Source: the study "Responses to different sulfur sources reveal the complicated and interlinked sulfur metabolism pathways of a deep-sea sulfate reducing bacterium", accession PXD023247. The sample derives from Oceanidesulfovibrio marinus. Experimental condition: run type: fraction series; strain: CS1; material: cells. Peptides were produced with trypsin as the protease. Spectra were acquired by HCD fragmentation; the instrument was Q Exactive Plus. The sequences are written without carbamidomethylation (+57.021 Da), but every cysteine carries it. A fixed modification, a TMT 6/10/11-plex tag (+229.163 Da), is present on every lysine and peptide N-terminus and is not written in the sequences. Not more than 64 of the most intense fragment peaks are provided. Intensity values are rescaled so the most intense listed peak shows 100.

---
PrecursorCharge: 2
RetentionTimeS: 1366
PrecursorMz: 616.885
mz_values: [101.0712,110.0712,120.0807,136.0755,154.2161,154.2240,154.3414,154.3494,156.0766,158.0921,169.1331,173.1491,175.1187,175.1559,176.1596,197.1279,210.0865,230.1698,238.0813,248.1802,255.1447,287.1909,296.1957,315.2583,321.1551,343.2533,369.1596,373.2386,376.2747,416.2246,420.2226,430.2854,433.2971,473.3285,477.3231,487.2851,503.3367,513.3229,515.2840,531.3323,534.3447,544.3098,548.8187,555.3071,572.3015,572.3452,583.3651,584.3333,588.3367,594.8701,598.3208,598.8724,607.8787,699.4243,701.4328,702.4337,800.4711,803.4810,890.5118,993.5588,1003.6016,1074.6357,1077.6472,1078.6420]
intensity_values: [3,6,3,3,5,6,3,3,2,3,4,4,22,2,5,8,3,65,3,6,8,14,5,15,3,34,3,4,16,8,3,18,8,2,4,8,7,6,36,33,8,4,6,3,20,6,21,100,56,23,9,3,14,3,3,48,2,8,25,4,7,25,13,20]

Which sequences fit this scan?
LSTPATGK, very high, 99%

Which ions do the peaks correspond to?
230.1698 tag ion, 702.4337 y(5)+, 343.2533 b(1)+, 531.3323 b(3)+, 890.5118 y(7)+, 430.2854 b(2)+, 376.2747 y(1)+, 315.2583 a(1)+, 607.8787 precursor-H2O++, 433.2971 y(2)+, 803.4810 y(6)+, 534.3447 y(3)+, 503.3367 a(3)+, 513.3229 b(3)-H2O+, 699.4243 b(5)+, 800.4711 b(6)+

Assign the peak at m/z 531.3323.
The peak at m/z 531.3323 comes from b(3)+, that is, the first 3 residues (LST), charge 1+.

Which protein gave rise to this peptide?
HD domain-containing protein (E8L03_18110, A0ABX6NJG6), residues 123 to 130; number of other genes with the same peptide: 1.

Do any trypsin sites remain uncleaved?
None present.

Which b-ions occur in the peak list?
b1, b2, b3, b5 and b6.